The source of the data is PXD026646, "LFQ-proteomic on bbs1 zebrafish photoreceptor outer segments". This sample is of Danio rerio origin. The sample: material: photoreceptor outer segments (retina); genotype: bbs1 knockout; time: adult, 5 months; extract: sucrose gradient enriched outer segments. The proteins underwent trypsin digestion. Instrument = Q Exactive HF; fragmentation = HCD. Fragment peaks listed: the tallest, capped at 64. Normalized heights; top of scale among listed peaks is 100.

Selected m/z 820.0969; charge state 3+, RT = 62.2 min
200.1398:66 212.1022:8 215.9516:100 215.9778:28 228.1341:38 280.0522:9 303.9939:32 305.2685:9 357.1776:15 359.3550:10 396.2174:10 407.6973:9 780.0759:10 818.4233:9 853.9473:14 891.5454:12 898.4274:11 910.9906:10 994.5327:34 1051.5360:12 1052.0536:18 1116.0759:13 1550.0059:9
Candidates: {"NIENPAIADVYTEHPHQVIVAK": "90%"}
Modifications: none
Molecular formula: C110H172N30O34
Calculated monoisotopic mass: 2457.2652 Da
Mass error: +1.5 ppm
Backbone bonds with an ion: 6 of 21
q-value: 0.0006
Source protein: WD repeat domain 1 (wdr1, Q7ZVQ3)
Protein positions: 44-65
Species: Danio rerio
Observed mass: 2457.269 Da
Peak labels: y8 891.5454, y14++ 818.4233, y15++ 853.9473, y18++ 994.5327, y20++ 1116.0759, b2 228.1341, b3 357.1776, a2 200.1398, NP internal 212.1022